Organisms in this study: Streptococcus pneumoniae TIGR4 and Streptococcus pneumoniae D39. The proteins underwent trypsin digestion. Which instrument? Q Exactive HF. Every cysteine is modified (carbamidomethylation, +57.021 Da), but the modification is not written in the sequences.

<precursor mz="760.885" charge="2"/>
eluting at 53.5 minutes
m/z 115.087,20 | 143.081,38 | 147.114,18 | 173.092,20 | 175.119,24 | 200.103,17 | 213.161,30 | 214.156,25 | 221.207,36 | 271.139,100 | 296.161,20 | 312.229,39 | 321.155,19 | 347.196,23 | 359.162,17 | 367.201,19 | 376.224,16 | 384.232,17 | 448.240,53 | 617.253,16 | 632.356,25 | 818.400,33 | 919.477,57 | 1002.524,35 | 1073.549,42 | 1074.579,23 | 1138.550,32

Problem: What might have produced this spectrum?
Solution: AAQLAM[+15.9949]TGEALTAEK
Certainty: very strong
Close rivals: none

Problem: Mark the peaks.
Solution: 115.087 is a2, 143.081 is b2, 147.114 is y1, 173.092 is internal TA, 200.103 is internal AQ, 271.139 is b3, 347.196 is y3, 367.201 is b4-NH3, 448.240 is y4, 632.356 is y6, 919.477 is y9, 1073.549 is b11

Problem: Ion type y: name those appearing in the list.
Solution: y1, y3, y4, y6 and y9.